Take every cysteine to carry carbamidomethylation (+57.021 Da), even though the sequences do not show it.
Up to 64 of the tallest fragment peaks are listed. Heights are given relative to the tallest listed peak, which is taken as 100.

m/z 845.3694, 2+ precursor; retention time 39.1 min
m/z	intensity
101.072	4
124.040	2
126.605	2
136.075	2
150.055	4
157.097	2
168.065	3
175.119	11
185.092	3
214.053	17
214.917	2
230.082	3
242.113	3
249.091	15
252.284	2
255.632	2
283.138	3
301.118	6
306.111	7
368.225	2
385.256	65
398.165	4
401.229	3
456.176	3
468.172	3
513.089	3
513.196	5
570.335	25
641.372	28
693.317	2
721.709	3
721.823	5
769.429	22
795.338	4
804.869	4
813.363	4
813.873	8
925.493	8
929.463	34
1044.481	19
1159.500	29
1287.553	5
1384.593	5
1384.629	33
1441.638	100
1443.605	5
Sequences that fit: {"TM[+15.9949]GPQDDCGAAGQPLR": "99%"}
Mods: oxidation on M2
Molecular formula: C66H108N22O26S2
Backbone bonds with an ion: 11 of 15
Observed mass: 1688.724 Da
Order taken from the database: T1-M2, G9-A10, G12-Q13, P14-L15
Ions assigned:
y1: 175.119
y3: 385.256
y5: 570.335
y6: 641.372
y8: 769.429
y9: 929.463
y10: 1044.481
y11: 1159.500
y12: 1287.553
y13: 1384.629
y14: 1441.638
b2: 249.091
b3: 306.111
y3-NH3: 368.225
b2-CH4SO: 185.092
b3-CH4SO: 242.113
int GPQ: 283.138
int GPQD: 398.165
immonium Q: 101.072

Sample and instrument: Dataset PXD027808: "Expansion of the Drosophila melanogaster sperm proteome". The sample comes from Drosophila melanogaster. Protease for the digest: trypsin. Instrument: Q Exactive.